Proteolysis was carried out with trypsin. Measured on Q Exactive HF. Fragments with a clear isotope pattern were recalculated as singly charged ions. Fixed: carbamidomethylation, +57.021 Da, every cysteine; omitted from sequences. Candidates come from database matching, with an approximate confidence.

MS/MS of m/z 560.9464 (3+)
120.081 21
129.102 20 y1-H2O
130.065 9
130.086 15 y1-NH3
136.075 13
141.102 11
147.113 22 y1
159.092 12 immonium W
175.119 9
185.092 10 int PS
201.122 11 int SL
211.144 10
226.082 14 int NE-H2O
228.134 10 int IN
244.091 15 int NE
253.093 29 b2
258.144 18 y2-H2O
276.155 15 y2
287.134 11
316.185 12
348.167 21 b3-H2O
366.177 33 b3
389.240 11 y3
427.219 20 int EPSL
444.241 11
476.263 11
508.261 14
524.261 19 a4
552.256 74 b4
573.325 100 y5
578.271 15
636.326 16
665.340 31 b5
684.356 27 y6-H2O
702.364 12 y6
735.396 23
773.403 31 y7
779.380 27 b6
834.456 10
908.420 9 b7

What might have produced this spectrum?
HDLWINEAEPSLEK (almost certain)

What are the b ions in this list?
b2, b3, b4, b5, b6 and b7.

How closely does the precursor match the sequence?
The m/z calculates to 560.9458, so the error is +1.1 ppm.

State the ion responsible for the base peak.
The peak at m/z 573.325 is assigned to y5, which represents the last 5 residues (PSLEK), charge 1+.